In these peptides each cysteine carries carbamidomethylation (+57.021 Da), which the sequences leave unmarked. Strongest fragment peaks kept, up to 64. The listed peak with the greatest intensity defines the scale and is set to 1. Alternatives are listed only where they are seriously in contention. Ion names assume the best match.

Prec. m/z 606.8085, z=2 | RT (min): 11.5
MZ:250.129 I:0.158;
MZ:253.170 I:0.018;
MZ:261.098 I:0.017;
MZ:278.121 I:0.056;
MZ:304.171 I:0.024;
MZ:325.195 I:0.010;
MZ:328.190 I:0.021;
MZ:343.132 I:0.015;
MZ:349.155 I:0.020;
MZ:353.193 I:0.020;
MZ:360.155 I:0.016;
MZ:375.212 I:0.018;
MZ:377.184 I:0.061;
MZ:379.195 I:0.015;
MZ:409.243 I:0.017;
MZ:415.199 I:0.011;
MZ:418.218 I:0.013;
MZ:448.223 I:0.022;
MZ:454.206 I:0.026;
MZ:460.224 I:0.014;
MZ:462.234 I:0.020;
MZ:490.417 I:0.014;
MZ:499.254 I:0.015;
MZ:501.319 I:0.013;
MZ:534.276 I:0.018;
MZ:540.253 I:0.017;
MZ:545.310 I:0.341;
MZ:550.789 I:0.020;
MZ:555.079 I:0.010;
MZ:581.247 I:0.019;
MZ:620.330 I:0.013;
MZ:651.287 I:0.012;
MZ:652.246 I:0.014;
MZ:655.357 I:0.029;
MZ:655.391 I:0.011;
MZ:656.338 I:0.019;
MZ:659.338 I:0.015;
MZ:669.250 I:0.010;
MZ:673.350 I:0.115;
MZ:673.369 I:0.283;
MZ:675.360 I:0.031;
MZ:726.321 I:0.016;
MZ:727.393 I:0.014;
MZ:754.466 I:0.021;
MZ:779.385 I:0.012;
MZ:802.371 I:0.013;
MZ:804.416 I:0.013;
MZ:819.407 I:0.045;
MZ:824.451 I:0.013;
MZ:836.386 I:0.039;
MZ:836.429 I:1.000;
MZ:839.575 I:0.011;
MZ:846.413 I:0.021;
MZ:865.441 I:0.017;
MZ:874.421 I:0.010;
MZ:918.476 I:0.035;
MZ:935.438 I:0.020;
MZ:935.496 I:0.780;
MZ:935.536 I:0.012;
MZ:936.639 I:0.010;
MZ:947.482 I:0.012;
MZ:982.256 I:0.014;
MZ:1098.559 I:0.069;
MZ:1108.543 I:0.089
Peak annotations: y5 545.310, y6 673.369, y7 836.429, y8 935.496, y9 1098.559, b3 377.184, b4 540.253, y6-18 655.357, y6-17 656.338, y7-17 819.407, y8-17 918.476, b3-17 360.155, b5-17 651.287, int. YQG 349.155, int. VYQG 448.223, int. YQGI 462.234
Rank 1: NYVYQGIAER (prob. 0.99)
Formula: C54H81N15O17; Precursor error: +7.4 ppm; Bonds covered: 5 of 9; Measured neutral mass: 1211.602 Da

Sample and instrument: The study asks how the small protein TsrA represses the type III secretion system 2 regulator VtrB in Vibrio parahaemolyticus. His-tagged TsrA on Ni-NTA beads was incubated with bacterial lysate, and a co-purifying band of about 17 kDa was cut from an SDS-PAGE gel and identified by LC-MS/MS. The sample: organism: Vibrio parahaemolyticus; strain: RIMD2210633. Enzyme used for proteolysis: trypsin.